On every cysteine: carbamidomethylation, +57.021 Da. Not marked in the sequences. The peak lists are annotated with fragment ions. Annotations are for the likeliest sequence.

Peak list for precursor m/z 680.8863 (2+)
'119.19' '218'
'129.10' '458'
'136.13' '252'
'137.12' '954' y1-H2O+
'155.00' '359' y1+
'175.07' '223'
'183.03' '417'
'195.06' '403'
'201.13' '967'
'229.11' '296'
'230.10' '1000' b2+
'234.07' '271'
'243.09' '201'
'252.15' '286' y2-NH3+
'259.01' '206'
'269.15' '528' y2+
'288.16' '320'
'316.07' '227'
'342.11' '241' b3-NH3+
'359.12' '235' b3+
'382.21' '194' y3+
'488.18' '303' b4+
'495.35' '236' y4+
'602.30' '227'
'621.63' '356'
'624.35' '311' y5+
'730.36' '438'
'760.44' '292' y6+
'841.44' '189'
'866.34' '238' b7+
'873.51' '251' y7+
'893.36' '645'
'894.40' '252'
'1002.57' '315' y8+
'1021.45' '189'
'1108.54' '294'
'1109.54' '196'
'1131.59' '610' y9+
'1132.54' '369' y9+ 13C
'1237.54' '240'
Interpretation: TQEELK[+8.0142]ELLNK[+8.0142] [high, 99%]
PTMs: a heavy SILAC label on K6 and a heavy SILAC label on K11; Elemental formula: C46[13C]12H101N11[15N]4O21; Mass error: +0.0 ppm; Intensity explained: 47%; Bonds covered: 9 of 10; Source protein: Lysine-specific histone demethylase 1A (KDM1A, O60341); Stretches of unproven order: T1-Q2

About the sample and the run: The sample was taken from Homo sapiens. Analysis was carried out on Orbitrap Fusion. Fragment tolerance: 0.5 m/z.